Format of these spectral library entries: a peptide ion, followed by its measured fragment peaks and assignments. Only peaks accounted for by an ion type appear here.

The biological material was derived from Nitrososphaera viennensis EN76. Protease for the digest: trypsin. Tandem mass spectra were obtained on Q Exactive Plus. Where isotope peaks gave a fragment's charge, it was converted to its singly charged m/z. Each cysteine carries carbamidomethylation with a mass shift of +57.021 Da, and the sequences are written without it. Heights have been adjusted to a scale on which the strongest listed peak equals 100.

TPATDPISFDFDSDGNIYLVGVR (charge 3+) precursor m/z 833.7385
175.119   10.2 [y1]; 235.107   8.5 [int SF]; 263.102   9.3 [int FD]; 277.156   3.7 [int IY]; 331.210   56.4 [y3]; 350.135   11.0 [int SFD]
378.129   5.1 [int DFD]; 385.169   4.5 [int PATD]; 430.277   16.3 [y4]; 468.210   4.3 [b5-18]; 486.220   25.0 [b5]; 543.360   32.9 [y5]
696.355   30.0 [b7]; 706.422   100.0 [y6]; 783.386   9.4 [b8]; 819.511   9.7 [y7]; 933.547   4.4 [y8]; 990.572   19.9 [y9]
1045.485   21.6 [b10]; 1105.600   10.6 [y10]; 1192.631   10.7 [y11]
Est. probability: 99%

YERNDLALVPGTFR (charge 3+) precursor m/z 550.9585
120.081   4.1 [imm(F)]; 136.075   14.1 [imm(Y)]; 175.119   3.1 [y1]; 289.157   25.3 [y5(2+)]; 480.256   11.9 [y4]; 560.281   3.1 [y5-17]
577.309   100.0 [y5]; 678.287   5.7 [b5]; 791.368   6.8 [b6]; 862.406   35.0 [b7]; 947.497   12.1 [a8]; 975.496   37.2 [b8]
Est. probability: 99%

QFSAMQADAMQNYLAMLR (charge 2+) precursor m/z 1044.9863
175.119   26.6 [y1]; 248.139   20.8 [a2]; 258.124   3.7 [b2-18]; 259.108   6.1 [b2-17]; 260.107   8.9 [int MQ]; 276.134   18.2 [b2]
288.203   11.5 [y2]; 306.145   2.4 [int FSA]; 331.144   4.5 [int AMQ]; 345.155   6.8 [b3-18]; 346.140   14.3 [b3-17]; 363.165   13.0 [b3]
416.193   19.5 [b4-18]; 417.177   68.3 [b4-17]; 419.243   14.2 [y3]; 434.204   15.1 [b4]; 490.282   25.0 [y4]; 547.234   3.6 [b5-18]
548.219   12.1 [b5-17]; 565.242   2.9 [b5]; 603.365   17.5 [y5]; 675.284   3.2 [b6-18]; 747.322   4.3 [b7-17]; 766.425   4.7 [y6]
880.463   22.3 [y7]; 1008.532   28.1 [y8]; 1139.567   32.7 [y9]; 1210.599   43.1 [y10]; 1325.641   55.3 [y11]; 1396.674   100.0 [y12]
1507.715   13.9 [y13-17]; 1524.729   60.3 [y13]; 1655.775   33.8 [y14]; 1726.800   6.7 [y15]; 1813.820   18.3 [y16]
Est. probability: 99%